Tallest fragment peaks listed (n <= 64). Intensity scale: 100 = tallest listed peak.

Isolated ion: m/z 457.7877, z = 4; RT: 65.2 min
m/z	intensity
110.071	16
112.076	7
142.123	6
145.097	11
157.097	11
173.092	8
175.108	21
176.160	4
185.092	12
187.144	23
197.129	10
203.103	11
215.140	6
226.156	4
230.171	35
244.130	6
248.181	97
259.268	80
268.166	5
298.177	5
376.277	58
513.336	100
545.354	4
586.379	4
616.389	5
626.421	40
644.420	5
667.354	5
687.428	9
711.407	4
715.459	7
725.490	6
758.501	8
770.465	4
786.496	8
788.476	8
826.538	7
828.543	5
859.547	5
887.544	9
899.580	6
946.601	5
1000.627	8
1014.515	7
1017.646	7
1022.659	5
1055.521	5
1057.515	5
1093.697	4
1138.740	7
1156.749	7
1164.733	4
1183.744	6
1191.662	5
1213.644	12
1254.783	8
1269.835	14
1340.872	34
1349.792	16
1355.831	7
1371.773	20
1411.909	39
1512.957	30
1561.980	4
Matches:
* (tmt)-TTLTAAITTVLHK(tmt), high
Calculated monoisotopic mass: 1827.1235 Da | Precursor mass error: -1.0 ppm | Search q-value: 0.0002 | Source protein: Elongation factor Tu (tuf, P33166) | Location: 26-38 | Protein's organism: Bacillus subtilis | Neutral mass: 1827.122 Da | Order not fixed by the main ion series: T1-L3, T4-A6, I7-T8
Explained peaks: 110.071 -> H immonium; 230.171 -> cleaved tag; 244.130 -> internal TAA; 376.277 -> y1; 513.336 -> y2; 545.354 -> b3; 626.421 -> y3; 725.490 -> y4; 770.465 -> b6-H2O; 788.476 -> b6; 826.538 -> y5; 1022.659 -> y7-H2O; 1093.697 -> y8-H2O; 1164.733 -> y9-H2O

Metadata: Biological source: Bacillus subtilis PY79. Experimental condition: strain: PY79; material: mature spores; extract: high pH reversed-phase peptide fraction; fraction: 8. Cleavage enzyme: trypsin. Acquisition was done on Orbitrap Fusion.